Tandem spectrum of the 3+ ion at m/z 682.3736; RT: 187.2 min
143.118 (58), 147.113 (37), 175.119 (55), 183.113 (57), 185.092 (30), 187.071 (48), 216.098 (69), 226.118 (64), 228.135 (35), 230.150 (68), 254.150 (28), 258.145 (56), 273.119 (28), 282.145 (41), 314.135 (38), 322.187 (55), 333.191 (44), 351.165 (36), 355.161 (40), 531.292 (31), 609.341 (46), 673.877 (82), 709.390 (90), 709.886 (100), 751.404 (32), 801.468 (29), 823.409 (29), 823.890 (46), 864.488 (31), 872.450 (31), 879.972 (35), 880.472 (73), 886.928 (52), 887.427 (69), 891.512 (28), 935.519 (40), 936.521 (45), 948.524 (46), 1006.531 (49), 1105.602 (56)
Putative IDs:
- NTGVLVDPSTLFDVQVK[Carbamidomethyl]R - 25%
- NTGVLVDPSTLFD[Carbamidomethyl]VQVKR - 10%
- none of these - 65%
Measured neutral mass: 2044.099 Da
Matched peaks, assuming the first:
175.119 → y(1) +R
948.524 → y(7)
673.877 → y(11)²⁺
216.098 → b(2) +NT
273.119 → b(3) +G
355.161 → b(4)-NH3

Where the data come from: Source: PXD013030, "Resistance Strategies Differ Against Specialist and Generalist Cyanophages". Sample conditions: organism: Synechococcus; treatment: cyanophage infection. Cleavage enzyme: trypsin. MS2 spectra: HCD, acquired on Q Exactive.